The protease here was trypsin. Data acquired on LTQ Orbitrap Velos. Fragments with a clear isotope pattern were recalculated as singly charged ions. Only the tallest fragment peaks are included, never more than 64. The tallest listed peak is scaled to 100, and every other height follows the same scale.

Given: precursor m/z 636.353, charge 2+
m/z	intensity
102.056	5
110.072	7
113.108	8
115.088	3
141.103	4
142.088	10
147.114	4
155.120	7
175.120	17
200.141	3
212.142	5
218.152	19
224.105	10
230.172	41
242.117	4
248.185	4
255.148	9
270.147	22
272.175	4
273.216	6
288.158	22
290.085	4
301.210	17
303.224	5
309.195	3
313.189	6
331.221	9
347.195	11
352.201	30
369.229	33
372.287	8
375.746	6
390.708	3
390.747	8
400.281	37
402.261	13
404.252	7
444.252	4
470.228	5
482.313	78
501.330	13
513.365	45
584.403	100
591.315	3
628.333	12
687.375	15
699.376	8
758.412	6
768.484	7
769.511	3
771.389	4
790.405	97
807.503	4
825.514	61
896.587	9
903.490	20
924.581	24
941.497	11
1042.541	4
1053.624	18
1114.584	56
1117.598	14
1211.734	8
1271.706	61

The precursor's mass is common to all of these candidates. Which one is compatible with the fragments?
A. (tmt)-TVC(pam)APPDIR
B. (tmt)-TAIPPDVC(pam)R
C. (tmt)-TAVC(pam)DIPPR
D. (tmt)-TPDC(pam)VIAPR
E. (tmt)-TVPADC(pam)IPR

It's C: (tmt)-TAVC(pam)DIPPR. Ion types: b and y; matched: 3 for A, 4 for B, 11 for C, 4 for D and 4 for E.

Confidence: 99%
Labelled peaks: 175.12 y(1); 230.17 tag ion; 255.15 y(2)-NH3; 272.18 y(2); 303.22 a(1); 331.22 b(1); 352.20 y(3)-NH3; 369.23 y(3); 402.26 b(2); 482.31 y(4); 501.33 b(3); 771.39 y(6); 790.41 b(5); 903.49 b(6); 941.50 y(8); 1271.71 precursor